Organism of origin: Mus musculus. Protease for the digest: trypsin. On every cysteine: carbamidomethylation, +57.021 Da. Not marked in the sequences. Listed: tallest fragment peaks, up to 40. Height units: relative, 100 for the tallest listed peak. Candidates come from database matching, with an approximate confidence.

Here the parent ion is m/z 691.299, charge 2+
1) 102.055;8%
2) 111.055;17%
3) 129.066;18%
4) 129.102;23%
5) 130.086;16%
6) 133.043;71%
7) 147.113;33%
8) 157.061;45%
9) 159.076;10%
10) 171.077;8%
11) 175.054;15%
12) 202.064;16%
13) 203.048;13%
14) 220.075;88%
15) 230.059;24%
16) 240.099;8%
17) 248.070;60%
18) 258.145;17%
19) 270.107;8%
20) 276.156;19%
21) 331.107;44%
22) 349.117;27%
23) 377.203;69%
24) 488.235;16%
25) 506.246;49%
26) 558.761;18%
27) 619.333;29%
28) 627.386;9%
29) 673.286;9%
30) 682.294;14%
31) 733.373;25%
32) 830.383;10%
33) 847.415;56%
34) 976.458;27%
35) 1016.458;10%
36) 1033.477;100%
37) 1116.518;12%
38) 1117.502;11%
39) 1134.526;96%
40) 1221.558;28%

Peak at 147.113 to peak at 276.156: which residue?
A gap of 129.043 fits glutamate (E), residue mass 129.043.

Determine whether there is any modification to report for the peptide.
No, none to report.

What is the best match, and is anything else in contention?
CSTGENNLETEK
Conf.: 0.99
Other candidates: none close

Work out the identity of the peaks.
{"imm. E": 102.055, "y1-H2O": 129.102, "y1-NH3": 130.086, "a1": 133.043, "y1": 147.113, "int TG": 159.076, "a2": 220.075, "b2-H2O": 230.059, "b2": 248.070, "y2-H2O": 258.145, "y2": 276.156, "b3-H2O": 331.107, "b3": 349.117, "y3": 377.203, "y4-H2O": 488.235, "y4": 506.246, "y10-H2O++": 558.761, "y5": 619.333, "precursor-H2O++": 682.294, "y6": 733.373, "y7-NH3": 830.383, "y7": 847.415, "y8": 976.458, "y9-NH3": 1016.458, "y9": 1033.477, "y10-H2O": 1116.518, "y10-NH3": 1117.502, "y10": 1134.526, "y11": 1221.558}

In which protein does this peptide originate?
Beta-1,3-galactosyl-O-glycosyl-glycoprotein beta-1,6-N-acetylglucosaminyltransferase (Gcnt1, Q09324), residues 235 to 246.

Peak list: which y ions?
y1, y2, y3, y4, y5, y6, y7, y8, y9, y10 and y11.

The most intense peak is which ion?
Assignment for m/z 1033.477: y9, i.e. the last 9 residues (GENNLETEK), charge 1+.